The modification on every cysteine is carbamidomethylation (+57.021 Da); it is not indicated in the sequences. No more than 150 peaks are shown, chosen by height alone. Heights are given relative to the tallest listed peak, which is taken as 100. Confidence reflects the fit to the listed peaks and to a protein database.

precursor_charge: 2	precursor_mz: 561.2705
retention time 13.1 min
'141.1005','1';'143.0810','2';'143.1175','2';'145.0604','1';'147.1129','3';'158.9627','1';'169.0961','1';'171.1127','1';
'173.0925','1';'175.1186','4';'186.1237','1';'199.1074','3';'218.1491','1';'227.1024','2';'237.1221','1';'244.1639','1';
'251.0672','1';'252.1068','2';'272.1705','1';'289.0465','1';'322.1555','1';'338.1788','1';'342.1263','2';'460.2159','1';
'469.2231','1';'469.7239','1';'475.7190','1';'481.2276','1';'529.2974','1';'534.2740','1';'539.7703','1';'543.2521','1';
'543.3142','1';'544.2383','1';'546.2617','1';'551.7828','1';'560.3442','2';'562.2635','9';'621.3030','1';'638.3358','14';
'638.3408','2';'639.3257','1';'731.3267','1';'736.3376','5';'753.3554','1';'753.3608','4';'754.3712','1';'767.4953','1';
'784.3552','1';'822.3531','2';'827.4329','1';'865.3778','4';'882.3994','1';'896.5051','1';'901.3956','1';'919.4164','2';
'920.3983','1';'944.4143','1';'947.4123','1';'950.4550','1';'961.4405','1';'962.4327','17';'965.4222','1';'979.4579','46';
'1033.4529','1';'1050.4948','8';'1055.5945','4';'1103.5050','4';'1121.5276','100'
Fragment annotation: 175.1186 is y1 +R, 338.1788 is y2 +Y, 638.3358 is y5 +SGR, 753.3608 is y6 +D, 882.3994 is y7 +E, 979.4579 is y8 +P, 1050.4948 is y9 +A, 143.0810 is b2 +AA, 784.3552 is b8, 947.4123 is b9 +Y, 534.2740 is y4-17, 621.3030 is y5-17, 736.3376 is y6-17, 865.3778 is y7-17, 961.4405 is y8-18, 962.4327 is y8-17, 481.2276 is y8-18(2+), 1121.5276 is p, 141.1005 is internal AP-28, 145.0604 is internal SG, 169.0961 is internal AP, 199.1074 is internal PE-28, 227.1024 is internal PE, 342.1263 is internal PED, 754.3712 is y6 13C
Interpretation: AAPEDSGRYR (confident)
Molecular formula: C46H72N16O17
Mass error: +0.3 ppm
Backbone bonds with an ion: 7 of 9
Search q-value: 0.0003
Protein match: Basement membrane-specific heparan sulfate proteoglycan core protein (HSPG2, P98160)
Protein positions: 3355-3364
Precursor neutral mass: 1120.526 Da

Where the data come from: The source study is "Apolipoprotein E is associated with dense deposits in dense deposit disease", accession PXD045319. Taxon: Homo sapiens. Experimental condition: material: laser-microdissected glomeruli (FFPE kidney biopsy); clinical group: C3 glomerulonephritis. Enzymatic digestion was performed using trypsin.